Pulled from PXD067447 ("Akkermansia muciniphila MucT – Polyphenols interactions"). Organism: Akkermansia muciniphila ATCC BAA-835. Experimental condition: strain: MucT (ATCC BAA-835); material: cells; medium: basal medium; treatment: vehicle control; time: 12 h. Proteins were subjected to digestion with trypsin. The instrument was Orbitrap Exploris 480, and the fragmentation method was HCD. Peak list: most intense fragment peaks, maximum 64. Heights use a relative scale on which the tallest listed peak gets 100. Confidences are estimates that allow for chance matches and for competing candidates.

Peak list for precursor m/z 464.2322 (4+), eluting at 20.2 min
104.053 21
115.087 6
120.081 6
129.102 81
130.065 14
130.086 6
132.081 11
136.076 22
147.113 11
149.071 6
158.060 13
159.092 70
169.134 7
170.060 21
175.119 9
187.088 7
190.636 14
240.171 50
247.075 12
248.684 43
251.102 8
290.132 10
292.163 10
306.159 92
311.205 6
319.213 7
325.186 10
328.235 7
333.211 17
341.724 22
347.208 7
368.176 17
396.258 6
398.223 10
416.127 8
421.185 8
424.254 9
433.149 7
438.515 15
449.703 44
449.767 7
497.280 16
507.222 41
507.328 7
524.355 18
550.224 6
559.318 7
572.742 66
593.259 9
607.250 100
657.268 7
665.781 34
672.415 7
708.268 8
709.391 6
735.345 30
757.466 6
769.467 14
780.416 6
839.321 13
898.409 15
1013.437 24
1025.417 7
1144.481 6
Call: KKAPVWMDYKGEDMR - 0.99
PTMs: none; Chemical formula: C82H128N22O23S2; Monoisotopic mass: 1852.8964 Da; Bonds covered: 12 of 14; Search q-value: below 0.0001; Protein: Thioredoxin domain (Amuc_1967, B2UNR4); Residues: 58-72; Neutral mass: 1852.900 Da; Order not shown by the fragments: P4-V5
Annotated peaks:
104.053 21 immonium M
115.087 6 none
120.081 6 none
129.102 81 b2 2+
130.065 14 none
130.086 6 none
132.081 11 none
136.076 22 immonium Y
147.113 11 none
149.071 6 none
158.060 13 none
159.092 70 immonium W
169.134 7 none
170.060 21 none
175.119 9 y1
187.088 7 none
190.636 14 none
240.171 50 b2-NH3
247.075 12 internal-MD
248.684 43 none
251.102 8 none
290.132 10 none
292.163 10 internal-YK
306.159 92 y2
311.205 6 b3-NH3
319.213 7 none
325.186 10 none
328.235 7 b3
333.211 17 none
341.724 22 none
347.208 7 b6-NH3 2+
368.176 17 y6 2+
396.258 6 internal-KAPV
398.223 10 none
416.127 8 none
421.185 8 y3
424.254 9 none
433.149 7 none
438.515 15 none
449.703 44 y7 2+
449.767 7 none
497.280 16 none
507.222 41 y8 2+
507.328 7 b5-NH3
524.355 18 b5
550.224 6 y4
559.318 7 none
572.742 66 y9 2+
593.259 9 none
607.250 100 y5
657.268 7 y10-NH3 2+
665.781 34 y10 2+
672.415 7 none
708.268 8 none
709.391 6 none
735.345 30 y6
757.466 6 none
769.467 14 none
780.416 6 none
839.321 13 none
898.409 15 y7
1013.437 24 y8
1025.417 7 none
1144.481 6 y9